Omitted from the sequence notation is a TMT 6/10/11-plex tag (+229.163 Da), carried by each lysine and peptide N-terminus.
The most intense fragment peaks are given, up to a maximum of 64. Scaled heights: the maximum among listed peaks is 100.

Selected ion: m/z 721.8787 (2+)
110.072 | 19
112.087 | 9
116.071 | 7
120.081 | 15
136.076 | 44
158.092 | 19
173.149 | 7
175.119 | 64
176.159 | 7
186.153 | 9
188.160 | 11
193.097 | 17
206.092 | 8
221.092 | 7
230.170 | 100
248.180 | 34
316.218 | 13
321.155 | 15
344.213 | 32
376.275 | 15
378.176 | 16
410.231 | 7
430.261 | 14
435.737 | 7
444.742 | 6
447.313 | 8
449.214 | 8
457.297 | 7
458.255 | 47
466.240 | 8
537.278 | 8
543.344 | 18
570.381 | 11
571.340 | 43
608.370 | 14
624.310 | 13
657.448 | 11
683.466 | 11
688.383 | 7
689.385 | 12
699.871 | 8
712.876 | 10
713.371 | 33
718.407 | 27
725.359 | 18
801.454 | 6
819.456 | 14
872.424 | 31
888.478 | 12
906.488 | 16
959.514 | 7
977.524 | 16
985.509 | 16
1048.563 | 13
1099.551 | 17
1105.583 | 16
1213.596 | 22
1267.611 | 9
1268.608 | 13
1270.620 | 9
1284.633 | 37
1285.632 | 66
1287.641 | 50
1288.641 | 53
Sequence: NNLFTSAAGYR
Confidence: 0.99
Modifications: only the fixed ones
Molecular formula: C61[13C]4H100N17[15N]O19
Bond coverage: 10 of 10
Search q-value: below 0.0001
Observed mass: 1441.743 Da
Labelled peaks: 112.087 R-NH3 immonium; 120.081 F immonium; 136.076 Y immonium; 158.092 y1-NH3; 175.119 y1; 193.097 internal GY-CO; 221.092 internal GY; 230.170 intact tag; 316.218 a1; 321.155 y2-NH3; 344.213 b1; 378.176 y3-NH3; 430.261 a2; 449.214 y4-NH3; 458.255 b2; 466.240 y4; 537.278 y5; 543.344 a3; 571.340 b3; 624.310 y6; 712.876 parent-H2O++; 713.371 parent-NH3++; 718.407 b4; 725.359 y7; 819.456 b5; 872.424 y8; 888.478 b6-H2O; 906.488 b6; 959.514 b7-H2O; 977.524 b7; 985.509 y9; 1048.563 b8; 1099.551 y10; 1105.583 b9

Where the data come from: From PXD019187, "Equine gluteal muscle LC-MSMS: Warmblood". The sample analysed here came from Equus caballus. The sample: strain: Warmblood; material: gluteus medius muscle; mixed groups: myofibrillar myopathy and control horses in one TMT10 set; extract: RIPA buffer protein extract, tryptic peptides. Protein digestion was performed with trypsin. The experiment used Q Exactive HF as its mass spectrometer.